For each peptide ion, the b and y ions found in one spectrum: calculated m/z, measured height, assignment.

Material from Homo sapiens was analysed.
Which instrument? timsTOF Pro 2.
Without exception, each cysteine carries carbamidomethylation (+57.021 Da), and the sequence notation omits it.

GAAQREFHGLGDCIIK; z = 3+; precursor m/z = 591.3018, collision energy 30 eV
moz 260.197, I 46, ann y2
moz 328.162, I 31, ann b4
moz 438.236, I 52, ann y8++
moz 449.220, I 69, ann b8++
moz 477.731, I 60, ann b9++
moz 484.263, I 42, ann b5
moz 506.766, I 12, ann y9++
moz 533.312, I 69, ann y4
moz 534.273, I 87, ann b10++
moz 562.783, I 42, ann b11++
moz 580.300, I 44, ann y10++
moz 613.305, I 45, ann b6
moz 620.297, I 51, ann b12++
moz 648.339, I 40, ann y5
moz 700.312, I 100, ann b13++
moz 705.360, I 25, ann y6
moz 722.872, I 26, ann y12++
moz 756.854, I 73, ann b14++
moz 760.374, I 58, ann b7
moz 813.396, I 87, ann b15++
moz 818.444, I 38, ann y7
moz 875.466, I 37, ann y8
moz 897.433, I 27, ann b8
moz 954.454, I 38, ann b9
moz 1012.524, I 29, ann y9

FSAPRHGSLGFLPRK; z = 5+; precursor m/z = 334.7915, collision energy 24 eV
moz 400.267, I 89, ann y3
moz 403.198, I 71, ann b4
moz 420.709, I 100, ann b8++
moz 513.351, I 39, ann y4
moz 660.419, I 40, ann y5
moz 717.441, I 53, ann y6
moz 753.379, I 31, ann b7
moz 830.525, I 59, ann y7
moz 840.411, I 75, ann b8
moz 917.557, I 63, ann y8

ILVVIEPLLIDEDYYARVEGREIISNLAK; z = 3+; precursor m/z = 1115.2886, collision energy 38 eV
moz 227.175, I 57, ann b2
moz 326.244, I 100, ann b3
moz 538.396, I 95, ann b5
moz 667.439, I 70, ann b6
moz 999.026, I 70, ann y17++
moz 1339.213, I 76, ann y23++
moz 1347.813, I 68, ann b12
moz 1403.735, I 52, ann y24++
moz 1460.277, I 86, ann y25++

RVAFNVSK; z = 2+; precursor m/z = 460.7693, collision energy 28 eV
moz 234.145, I 29, ann y2
moz 327.214, I 32, ann b3
moz 333.213, I 6, ann y3
moz 447.256, I 28, ann y4
moz 474.282, I 30, ann b4
moz 588.325, I 100, ann b5
moz 665.362, I 12, ann y6
moz 687.394, I 89, ann b6
moz 764.430, I 12, ann y7
moz 774.426, I 31, ann b7

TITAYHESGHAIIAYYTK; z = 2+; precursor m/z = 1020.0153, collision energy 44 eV
moz 411.224, I 63, ann y3
moz 574.287, I 43, ann y4
moz 645.324, I 57, ann y5
moz 687.346, I 77, ann b6
moz 1079.588, I 42, ann y9
moz 1097.501, I 100, ann b10
moz 1489.743, I 49, ann y13

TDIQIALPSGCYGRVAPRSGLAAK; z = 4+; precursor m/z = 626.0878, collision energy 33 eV
moz 330.166, I 50, ann b3
moz 458.225, I 88, ann b4
moz 571.309, I 61, ann b5
moz 642.346, I 90, ann b6
moz 673.389, I 35, ann y13++
moz 753.404, I 71, ann y14++
moz 755.430, I 100, ann b7
moz 825.431, I 57, ann y16++
moz 873.957, I 76, ann y17++
moz 900.459, I 72, ann b17++
moz 930.499, I 61, ann y18++
moz 966.018, I 90, ann y19++
moz 1086.589, I 77, ann y21++

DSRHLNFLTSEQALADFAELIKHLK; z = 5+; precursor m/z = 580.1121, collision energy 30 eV
moz 362.180, I 82, ann b6++
moz 397.256, I 19, ann y3
moz 435.714, I 61, ann b7++
moz 492.257, I 16, ann b8++
moz 496.226, I 29, ann b4
moz 525.351, I 39, ann y4
moz 542.780, I 89, ann b9++
moz 549.837, I 100, ann y9++
moz 607.351, I 60, ann y10++
moz 609.310, I 51, ann b5
moz 638.435, I 71, ann y5
moz 642.869, I 89, ann y11++
moz 650.818, I 75, ann b11++
moz 699.411, I 85, ann y12++
moz 714.847, I 14, ann b12++
moz 723.353, I 63, ann b6
moz 734.930, I 59, ann y13++
moz 750.365, I 54, ann b13++
moz 751.519, I 47, ann y6
moz 798.959, I 46, ann y14++
moz 842.426, I 38, ann b15++
moz 870.422, I 52, ann b7
moz 880.561, I 67, ann y7
moz 951.599, I 25, ann y8
moz 983.506, I 31, ann b8
moz 1084.553, I 42, ann b9
moz 1098.667, I 36, ann y9
moz 1213.694, I 18, ann y10